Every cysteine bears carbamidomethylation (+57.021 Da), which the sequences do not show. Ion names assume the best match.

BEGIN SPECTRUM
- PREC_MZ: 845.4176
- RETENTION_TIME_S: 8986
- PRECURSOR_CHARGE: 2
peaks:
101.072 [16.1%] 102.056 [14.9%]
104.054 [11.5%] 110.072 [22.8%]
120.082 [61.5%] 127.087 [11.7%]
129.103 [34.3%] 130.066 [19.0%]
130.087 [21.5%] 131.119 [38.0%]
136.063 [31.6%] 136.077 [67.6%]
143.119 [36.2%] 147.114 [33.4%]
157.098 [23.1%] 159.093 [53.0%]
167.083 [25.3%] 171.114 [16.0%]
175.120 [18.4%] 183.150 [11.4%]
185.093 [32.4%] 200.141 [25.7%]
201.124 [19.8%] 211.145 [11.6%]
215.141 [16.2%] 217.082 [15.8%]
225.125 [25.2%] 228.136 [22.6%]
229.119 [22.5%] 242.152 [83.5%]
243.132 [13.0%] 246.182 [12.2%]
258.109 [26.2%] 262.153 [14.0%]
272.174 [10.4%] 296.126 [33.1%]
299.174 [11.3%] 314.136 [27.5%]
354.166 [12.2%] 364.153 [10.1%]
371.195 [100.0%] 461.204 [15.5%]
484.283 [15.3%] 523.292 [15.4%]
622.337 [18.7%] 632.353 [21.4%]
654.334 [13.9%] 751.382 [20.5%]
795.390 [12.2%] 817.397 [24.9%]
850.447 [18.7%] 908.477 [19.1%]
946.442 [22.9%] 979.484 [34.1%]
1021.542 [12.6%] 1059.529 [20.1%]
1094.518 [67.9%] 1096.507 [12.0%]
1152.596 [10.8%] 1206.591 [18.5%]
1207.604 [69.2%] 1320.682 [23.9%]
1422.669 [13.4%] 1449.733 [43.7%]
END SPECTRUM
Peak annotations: E immonium at 102.06, M immonium at 104.05, F immonium at 120.08, y(1)-H2O at 129.10, y(1)-NH3 at 130.09, Y immonium at 136.08, a(2) at 143.12, y(1) at 147.11, b(2) at 171.11, y(2) at 246.18, int PSE-H2O at 296.13, int PSE at 314.14, int SEF at 364.15, int PSEF at 461.20, y(4) at 523.29, y(5) at 654.33, y(6) at 817.40, y(7) at 946.44, y(8) at 1059.53, y(9) at 1206.59, y(11) at 1422.67
Sequence: GLPSEFLEYMNYVK (confidence 99%)
Modifications: none; Chemical formula: C79H116N16O23S; Calculated monoisotopic mass: 1688.8120 Da; Precursor error: +5.1 ppm; Matched intensity: 32%; Protein's organism: Candida albicans
Apparently also in the isolation window: IQEIIDEVENFVSR (2+), giving y(1) at 175.12, b(2) at 242.15, y(2) at 262.15, b(3) at 371.20, b(4) at 484.28, y(5) at 622.34, y(6) at 751.38, y(7) at 850.45, y(9) at 1094.52, y(10) at 1207.60, y(11) at 1320.68, y(12) at 1449.73

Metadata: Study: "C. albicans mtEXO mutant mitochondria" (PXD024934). The sample was sourced from Candida albicans. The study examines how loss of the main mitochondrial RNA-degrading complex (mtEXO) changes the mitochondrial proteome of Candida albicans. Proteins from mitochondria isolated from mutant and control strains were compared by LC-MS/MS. Recorded for this sample: material: isolated mitochondria; extract: FASP trypsin digest. Digestion was done with trypsin. The instrument was LTQ Orbitrap Elite, and the fragmentation method was HCD.